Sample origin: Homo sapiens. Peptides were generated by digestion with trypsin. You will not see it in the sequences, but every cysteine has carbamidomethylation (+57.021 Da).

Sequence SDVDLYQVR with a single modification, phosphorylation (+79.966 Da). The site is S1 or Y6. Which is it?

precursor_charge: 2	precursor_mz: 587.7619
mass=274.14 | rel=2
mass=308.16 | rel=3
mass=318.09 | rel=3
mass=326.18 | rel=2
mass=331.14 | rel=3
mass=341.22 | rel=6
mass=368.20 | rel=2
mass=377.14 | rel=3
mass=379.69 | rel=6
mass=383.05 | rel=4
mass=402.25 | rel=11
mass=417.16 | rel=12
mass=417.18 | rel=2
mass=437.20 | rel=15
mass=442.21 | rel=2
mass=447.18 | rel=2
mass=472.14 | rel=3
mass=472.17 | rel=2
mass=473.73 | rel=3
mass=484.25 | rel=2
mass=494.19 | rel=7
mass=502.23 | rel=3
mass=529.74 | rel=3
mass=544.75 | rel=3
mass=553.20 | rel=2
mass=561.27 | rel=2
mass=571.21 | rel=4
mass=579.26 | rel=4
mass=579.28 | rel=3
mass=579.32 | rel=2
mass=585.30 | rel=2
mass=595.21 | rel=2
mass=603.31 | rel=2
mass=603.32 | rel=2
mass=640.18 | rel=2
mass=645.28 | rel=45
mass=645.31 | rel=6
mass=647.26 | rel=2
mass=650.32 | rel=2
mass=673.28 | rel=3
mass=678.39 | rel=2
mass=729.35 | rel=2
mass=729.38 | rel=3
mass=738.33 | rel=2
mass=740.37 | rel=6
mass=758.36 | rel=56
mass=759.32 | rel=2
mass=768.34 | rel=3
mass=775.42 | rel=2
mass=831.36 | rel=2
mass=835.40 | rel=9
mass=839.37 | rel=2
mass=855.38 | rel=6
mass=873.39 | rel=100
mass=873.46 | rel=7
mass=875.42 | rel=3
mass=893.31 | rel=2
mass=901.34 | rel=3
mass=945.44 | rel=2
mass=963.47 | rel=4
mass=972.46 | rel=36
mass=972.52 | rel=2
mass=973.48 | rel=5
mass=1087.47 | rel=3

Compatible with y(4) at 645.28, y(5) at 758.36 and y(6) at 873.39: Y6. Not compatible: S1. The site is Y6, that is, SDVDLY(ph)QVR.

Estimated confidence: 99%
Annotated peaks: 402.25 y(3), 645.28 y(4), 758.36 y(5), 379.69 y(5)^2+, 873.39 y(6), 437.20 y(6)^2+, 972.46 y(7), 1087.47 y(8), 417.16 b(4), 901.34 b(7), 855.38 y(6)-H2O, 274.14 a(3)